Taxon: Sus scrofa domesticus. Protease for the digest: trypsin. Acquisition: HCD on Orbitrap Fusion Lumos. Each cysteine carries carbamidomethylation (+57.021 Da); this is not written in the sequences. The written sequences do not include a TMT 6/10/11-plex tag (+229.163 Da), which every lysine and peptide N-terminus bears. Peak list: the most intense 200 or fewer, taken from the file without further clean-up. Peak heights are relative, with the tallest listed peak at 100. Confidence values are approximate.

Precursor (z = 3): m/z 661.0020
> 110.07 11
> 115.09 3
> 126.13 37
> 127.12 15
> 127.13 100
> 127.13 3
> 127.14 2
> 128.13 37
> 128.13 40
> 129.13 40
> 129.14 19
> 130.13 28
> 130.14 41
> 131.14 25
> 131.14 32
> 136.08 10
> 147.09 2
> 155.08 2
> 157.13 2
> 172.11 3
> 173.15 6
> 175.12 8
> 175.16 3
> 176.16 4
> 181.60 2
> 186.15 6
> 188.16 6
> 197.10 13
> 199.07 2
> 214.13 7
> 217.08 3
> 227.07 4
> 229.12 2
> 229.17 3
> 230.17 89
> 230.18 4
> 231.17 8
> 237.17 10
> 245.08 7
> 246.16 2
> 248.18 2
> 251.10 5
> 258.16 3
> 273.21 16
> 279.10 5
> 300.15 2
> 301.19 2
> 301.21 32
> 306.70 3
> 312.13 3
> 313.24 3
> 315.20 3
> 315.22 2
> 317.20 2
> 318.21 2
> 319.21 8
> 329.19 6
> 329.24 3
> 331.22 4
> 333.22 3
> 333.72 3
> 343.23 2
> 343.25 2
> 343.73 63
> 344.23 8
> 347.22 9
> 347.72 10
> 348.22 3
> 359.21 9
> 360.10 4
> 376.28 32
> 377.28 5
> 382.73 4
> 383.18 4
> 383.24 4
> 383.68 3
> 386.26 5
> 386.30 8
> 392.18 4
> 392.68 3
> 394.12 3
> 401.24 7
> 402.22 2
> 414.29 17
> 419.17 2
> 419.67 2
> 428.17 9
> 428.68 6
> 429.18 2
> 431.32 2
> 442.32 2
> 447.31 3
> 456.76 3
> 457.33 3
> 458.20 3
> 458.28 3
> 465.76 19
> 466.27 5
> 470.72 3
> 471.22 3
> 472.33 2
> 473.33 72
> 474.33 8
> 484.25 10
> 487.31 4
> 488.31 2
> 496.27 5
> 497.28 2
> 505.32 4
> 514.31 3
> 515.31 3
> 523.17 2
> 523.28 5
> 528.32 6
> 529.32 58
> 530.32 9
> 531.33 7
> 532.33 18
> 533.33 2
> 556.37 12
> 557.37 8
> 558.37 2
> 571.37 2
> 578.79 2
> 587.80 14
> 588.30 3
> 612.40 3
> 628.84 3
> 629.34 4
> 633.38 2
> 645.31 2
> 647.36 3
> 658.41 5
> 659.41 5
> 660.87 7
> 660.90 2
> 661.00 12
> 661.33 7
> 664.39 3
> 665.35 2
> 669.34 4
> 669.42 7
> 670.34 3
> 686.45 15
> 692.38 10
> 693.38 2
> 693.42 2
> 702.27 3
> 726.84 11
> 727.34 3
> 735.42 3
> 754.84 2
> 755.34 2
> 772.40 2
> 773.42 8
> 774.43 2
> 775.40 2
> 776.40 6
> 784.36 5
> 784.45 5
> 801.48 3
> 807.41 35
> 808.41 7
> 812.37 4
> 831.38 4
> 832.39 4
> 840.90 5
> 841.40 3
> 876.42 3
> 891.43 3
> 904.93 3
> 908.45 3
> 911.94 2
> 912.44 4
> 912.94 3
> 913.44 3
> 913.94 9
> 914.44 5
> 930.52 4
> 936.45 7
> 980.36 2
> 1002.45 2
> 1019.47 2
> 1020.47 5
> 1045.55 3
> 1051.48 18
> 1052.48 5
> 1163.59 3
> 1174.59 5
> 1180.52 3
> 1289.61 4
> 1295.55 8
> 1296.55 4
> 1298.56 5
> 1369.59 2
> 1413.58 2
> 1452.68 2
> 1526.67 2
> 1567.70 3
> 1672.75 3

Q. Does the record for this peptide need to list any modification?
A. No modification to report.

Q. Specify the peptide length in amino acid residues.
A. Residue count: 13.

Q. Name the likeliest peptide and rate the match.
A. AIDYDEDEDGRPK
Probability: 99%

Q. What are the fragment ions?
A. 127.13 is reporter | 230.17 is whole tag | 473.33 is y2 | 343.73 is y4^2+ | 529.32 is b3 | 130.14 is reporter | 128.13 is reporter | 129.13 is reporter | 126.13 is reporter | 128.13 is reporter | 807.41 is b5 | 376.28 is y1 | 131.14 is reporter | 301.21 is b1 | 130.13 is reporter | 131.14 is reporter | 465.76 is y6^2+ | 129.14 is reporter | 1051.48 is b7 | 414.29 is b2 | 273.21 is a1 | 127.12 is reporter | 686.45 is y4 | 587.80 is y8^2+ | 661.00 is prec^3+ | 726.84 is y10^2+ | 692.38 is b4 | 136.08 is immonium Y | 237.17 is y2^2+ | 530.32 is b3 isotope | 344.23 is y4^2+ isotope | 474.33 is y2 isotope | 1295.55 is b9 | 231.17 is whole tag isotope | 386.30 is a2 | 936.45 is b6 | 401.24 is y5^2+ | 808.41 is b5 isotope | 669.42 is y4-17 | 214.13 is internal-GR | 245.08 is internal-DE | 661.33 is prec^3+ isotope | 523.28 is y7^2+ | 377.28 is y1 isotope | 784.36 is y11^2+ | 466.27 is y6^2+ isotope | 279.10 is internal-DY | 251.10 is internal-DY-28 | 1174.59 is y8 | 840.90 is y12^2+ | 1052.48 is b7 isotope | 784.45 is y5-17 | 392.18 is internal-IDY | 1289.61 is y9 | 930.52 is y6 | 227.07 is internal-DE-18 | 1296.55 is b9 isotope | 360.10 is internal-DED | 801.48 is y5 | 306.70 is y3-17^2+ | 458.20 is internal-EDGR | 588.30 is y8^2+ isotope | 394.12 is internal-DYD | 727.34 is y10^2+ isotope | 217.08 is internal-DE-28 | 127.13 is reporter | 1567.70 is y11 | 664.39 is a4 | 456.76 is y6-18^2+ | 1045.55 is y7 | 1180.52 is b8 | 908.45 is a6 | 612.40 is y3-17 | 841.40 is y12^2+ isotope | 754.84 is b11^2+ | 229.12 is internal-ID | 578.79 is y8-18^2+ | 1452.68 is y10 | 315.22 is y3^2+ | 755.34 is b11^2+ isotope | 127.14 is reporter | 693.38 is b4 isotope | 645.31 is y9^2+ | 523.17 is internal-DYDE